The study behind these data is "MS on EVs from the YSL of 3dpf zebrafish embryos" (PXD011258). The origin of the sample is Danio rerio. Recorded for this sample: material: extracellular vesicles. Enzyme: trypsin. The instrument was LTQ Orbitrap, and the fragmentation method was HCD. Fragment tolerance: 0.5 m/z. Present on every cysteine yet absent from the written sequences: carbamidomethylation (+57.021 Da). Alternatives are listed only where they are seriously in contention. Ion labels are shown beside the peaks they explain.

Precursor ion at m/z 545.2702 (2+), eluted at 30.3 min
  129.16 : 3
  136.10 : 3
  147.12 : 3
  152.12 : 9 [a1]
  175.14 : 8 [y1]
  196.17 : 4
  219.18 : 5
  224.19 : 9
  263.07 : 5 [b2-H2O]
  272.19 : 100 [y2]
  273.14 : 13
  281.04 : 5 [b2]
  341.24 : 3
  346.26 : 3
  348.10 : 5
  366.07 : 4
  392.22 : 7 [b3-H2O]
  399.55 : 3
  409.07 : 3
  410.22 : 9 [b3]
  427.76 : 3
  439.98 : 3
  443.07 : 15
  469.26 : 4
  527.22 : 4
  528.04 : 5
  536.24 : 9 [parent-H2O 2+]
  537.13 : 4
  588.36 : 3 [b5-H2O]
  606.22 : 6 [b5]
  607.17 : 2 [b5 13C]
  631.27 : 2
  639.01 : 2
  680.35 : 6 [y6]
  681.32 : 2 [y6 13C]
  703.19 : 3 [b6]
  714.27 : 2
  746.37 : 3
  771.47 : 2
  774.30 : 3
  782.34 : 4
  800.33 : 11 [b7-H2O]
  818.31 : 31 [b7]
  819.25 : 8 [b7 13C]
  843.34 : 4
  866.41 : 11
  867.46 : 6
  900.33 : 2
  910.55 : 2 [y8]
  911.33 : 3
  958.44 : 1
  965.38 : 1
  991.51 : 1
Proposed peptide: [Acetyl]-HTEPVPDPR
Match probability: 75%
Lower-ranked matches: none of these (25%)
Neutral mass: 1088.526 Da